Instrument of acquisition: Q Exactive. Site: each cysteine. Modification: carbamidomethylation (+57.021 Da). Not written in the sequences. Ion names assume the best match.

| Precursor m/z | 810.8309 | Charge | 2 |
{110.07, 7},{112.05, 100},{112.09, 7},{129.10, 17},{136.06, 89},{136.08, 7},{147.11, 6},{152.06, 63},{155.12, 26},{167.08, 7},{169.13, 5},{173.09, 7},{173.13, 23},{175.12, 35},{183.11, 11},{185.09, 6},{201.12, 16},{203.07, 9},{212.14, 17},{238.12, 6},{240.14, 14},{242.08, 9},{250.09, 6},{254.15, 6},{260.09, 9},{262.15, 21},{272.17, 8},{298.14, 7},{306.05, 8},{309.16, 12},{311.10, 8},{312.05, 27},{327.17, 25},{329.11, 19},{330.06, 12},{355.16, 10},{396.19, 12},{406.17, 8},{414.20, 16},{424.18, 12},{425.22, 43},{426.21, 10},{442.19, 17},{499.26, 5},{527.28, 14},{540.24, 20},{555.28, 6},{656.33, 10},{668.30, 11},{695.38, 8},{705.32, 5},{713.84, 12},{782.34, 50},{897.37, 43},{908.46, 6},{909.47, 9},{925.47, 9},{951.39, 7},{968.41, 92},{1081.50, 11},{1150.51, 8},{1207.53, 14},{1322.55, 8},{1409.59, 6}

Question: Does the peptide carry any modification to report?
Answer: Yes, specifically phosphorylation on S5.

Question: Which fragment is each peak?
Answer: y1 +R (175.12); y2 +S (262.15); y3 +Y (425.22); y4 +D (540.24); y5 +Q (668.30); y6 +N (782.34); y7 +D (897.37); y8 +A (968.41); y9 +I (1081.50); b2 +LS (201.12); y8-NH3 (951.39); y10-H3PO4 (1150.51); y11-H3PO4 (1207.53); y12-H3PO4 (1322.55); y13-H3PO4 (1409.59); b2-H2O (183.11); b3-H2O (298.14); b4-H2O (355.16); b5-H3PO4 (442.19); b6-H3PO4 (555.28); a2 (173.13); int. SD (203.07); int. SDG-H2O (242.08); int. SDG (260.09); int. IADN (414.20); imm(R-NH3) (112.09); imm(Y) (136.08)

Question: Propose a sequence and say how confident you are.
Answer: LSDGS[Phospho]IADNQDYSR [confident, 98%]

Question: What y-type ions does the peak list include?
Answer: y1, y2, y3, y4, y5, y6, y7, y8 and y9.

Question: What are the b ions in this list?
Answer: b2.